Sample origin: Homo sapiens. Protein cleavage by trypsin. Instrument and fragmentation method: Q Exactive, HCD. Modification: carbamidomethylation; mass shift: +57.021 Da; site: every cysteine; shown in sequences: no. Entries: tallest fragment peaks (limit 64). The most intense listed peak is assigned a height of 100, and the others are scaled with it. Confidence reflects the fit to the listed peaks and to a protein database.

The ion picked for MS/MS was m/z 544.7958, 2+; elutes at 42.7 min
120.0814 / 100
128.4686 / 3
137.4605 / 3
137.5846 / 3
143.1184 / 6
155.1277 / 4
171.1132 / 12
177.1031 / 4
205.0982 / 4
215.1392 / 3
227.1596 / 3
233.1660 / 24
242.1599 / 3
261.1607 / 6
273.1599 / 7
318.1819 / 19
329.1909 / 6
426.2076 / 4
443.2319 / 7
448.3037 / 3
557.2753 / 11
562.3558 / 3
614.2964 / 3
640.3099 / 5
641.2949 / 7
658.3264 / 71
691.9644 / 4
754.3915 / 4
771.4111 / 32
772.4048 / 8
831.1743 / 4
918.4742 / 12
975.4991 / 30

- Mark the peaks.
  155.1277,y1
242.1599,y2
329.1909,y3
443.2319,y4
557.2753,y5
658.3264,y6
771.4111,y7
918.4742,y8
975.4991,y9
171.1132,b2
318.1819,b3
426.2076,y4-NH3
640.3099,y6-H2O
641.2949,y6-NH3
754.3915,y7-NH3
143.1184,a2
177.1031,int(GF-CO)
205.0982,int(GF)
215.1392,int(IT)
233.1660,int(FI-CO)
261.1607,int(FI)
120.0814,Imm-F

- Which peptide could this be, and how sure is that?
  {"LGFITNNSSK(+8.01)": 0.99}

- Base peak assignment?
  m/z 120.0814: Imm-F, the immonium ion of phenylalanine.

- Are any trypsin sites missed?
  No site was missed.

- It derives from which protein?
  Glycerol-3-phosphate phosphatase (PGP, A6NDG6), residues 63 to 72.